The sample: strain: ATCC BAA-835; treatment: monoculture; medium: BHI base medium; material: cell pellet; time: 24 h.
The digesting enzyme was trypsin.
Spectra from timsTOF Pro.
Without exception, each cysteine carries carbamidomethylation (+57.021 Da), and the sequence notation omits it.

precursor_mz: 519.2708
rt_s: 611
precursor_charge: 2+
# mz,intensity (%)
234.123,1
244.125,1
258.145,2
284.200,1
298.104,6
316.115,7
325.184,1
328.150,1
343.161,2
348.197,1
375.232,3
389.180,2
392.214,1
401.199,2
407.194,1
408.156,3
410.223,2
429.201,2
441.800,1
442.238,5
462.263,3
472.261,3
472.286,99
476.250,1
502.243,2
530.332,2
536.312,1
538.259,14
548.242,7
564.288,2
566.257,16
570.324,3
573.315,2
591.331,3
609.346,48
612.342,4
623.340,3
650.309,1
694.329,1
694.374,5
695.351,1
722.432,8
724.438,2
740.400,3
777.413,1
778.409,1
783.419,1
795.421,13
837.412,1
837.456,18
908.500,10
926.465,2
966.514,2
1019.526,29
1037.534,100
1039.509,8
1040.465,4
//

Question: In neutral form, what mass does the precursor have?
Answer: It comes to 1036.527 Da, via (m/z − 1.00728) × 2.

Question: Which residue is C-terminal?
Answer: The residue is arginine (R).

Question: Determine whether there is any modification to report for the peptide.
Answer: No modifications to list.

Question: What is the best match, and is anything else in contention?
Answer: EADLHPSLR
Confidence: 99%

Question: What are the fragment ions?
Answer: 298.10 [b3-H2O]; 316.12 [b3]; 375.23 [y3]; 410.22 [y7-H2O++]; 429.20 [b4]; 472.29 [y4]; 538.26 [a5]; 548.24 [b5-H2O]; 566.26 [b5]; 591.33 [y5-H2O]; 609.35 [y5]; 722.43 [y6]; 837.46 [y7]; 908.50 [y8]; 1037.53 [precursor]